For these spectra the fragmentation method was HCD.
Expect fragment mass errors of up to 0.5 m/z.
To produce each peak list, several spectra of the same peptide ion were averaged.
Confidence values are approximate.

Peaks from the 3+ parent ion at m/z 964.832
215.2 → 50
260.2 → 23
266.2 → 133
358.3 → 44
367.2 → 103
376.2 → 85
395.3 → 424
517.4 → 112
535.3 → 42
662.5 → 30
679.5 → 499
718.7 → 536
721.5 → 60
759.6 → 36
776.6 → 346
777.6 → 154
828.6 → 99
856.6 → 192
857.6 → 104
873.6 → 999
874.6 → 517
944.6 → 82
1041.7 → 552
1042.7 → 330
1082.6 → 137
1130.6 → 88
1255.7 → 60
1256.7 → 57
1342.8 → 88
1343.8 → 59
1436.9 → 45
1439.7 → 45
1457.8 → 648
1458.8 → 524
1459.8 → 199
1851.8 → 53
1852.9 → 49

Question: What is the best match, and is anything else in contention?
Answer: ITIYVEHPEPYDPPAEPAPPPPQPLK
Assignment confidence: confident

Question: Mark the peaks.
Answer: b2 (215.2), y2 (260.2), y6-NH3 (662.5), y6 (679.5), y14++ (718.7), y7-NH3 (759.6), y7 (776.6), y7 M+1 (777.6), a7 (828.6), b7 or y8-NH3 (856.6), y8 (873.6), y8 M+1 (874.6), y9 (944.6), y10 (1041.7), y10 M+1 (1042.7), b9 (1082.6), b11 (1342.8), b11 M+1 (1343.8), b12-H2O (1439.7), b12 (1457.8), b12 M+1 (1458.8), b16 (1851.8), b16 M+1 (1852.9)